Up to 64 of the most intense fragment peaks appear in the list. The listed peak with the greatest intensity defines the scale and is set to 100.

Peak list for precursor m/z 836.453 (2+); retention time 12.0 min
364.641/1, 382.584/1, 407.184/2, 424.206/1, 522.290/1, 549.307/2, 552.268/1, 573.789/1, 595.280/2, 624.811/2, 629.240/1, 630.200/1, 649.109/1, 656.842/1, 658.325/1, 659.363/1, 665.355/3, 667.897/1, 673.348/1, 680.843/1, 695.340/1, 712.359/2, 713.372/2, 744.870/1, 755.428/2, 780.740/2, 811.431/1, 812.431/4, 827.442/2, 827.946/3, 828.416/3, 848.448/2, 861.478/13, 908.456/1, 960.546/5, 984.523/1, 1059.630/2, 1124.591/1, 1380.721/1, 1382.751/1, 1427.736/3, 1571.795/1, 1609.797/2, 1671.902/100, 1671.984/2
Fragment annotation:
407.18 y3-NH3
552.27 y4
595.28 b5-H2O
665.36 y5
695.34 b6-NH3
712.36 b6
811.43 b7
827.44 precursor-H2O²⁺
827.95 precursor-NH3²⁺
861.48 y7
960.55 y8
1059.63 y9
1380.72 y12
1671.90 precursor
Assignment: YKYSAVVPVIQYNK [high, 90%]
Modified residues: none
Calculated monoisotopic mass: 1670.9032 Da
Intensity explained: 75%
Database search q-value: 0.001
Neutral mass: 1670.891 Da
Cleavage: one end was not made by the enzyme
Stretches of unproven order: Y1-K2, Y3-A5, P8-V9, Q11-K14

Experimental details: Proteins were cut into peptides with trypsin. Spectra were recorded on timsTOF Pro using CID fragmentation.